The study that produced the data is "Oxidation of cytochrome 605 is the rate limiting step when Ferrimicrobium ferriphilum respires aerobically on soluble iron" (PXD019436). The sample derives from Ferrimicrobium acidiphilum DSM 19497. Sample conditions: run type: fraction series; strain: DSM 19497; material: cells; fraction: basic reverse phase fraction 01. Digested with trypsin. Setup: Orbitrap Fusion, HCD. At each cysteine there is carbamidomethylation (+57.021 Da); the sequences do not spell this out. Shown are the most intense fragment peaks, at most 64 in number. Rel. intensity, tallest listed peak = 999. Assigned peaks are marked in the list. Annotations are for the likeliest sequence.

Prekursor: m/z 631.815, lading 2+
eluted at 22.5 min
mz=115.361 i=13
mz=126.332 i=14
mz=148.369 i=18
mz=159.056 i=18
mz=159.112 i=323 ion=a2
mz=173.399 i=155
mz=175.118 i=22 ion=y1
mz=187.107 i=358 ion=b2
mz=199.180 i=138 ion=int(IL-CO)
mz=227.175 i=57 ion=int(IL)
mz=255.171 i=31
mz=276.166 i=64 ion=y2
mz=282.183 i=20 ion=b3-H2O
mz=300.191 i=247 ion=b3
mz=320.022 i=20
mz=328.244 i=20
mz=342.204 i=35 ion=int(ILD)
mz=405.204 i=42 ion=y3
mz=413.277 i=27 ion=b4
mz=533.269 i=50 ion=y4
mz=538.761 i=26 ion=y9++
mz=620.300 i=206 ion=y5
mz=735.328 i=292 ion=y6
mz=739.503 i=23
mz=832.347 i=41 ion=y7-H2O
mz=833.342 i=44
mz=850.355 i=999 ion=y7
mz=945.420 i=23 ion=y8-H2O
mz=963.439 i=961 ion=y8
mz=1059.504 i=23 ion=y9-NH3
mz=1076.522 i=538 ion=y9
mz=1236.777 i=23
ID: SVILDDSQETR
Confidence: 99%
Formula: C51H87N15O22
Theoretical neutral mass: 1261.6150 Da
Matched intensity: 92%
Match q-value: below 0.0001
Species: Ferrimicrobium acidiphilum
Precursor neutral mass: 1261.615 Da
Residues the ladder does not order: S1-V2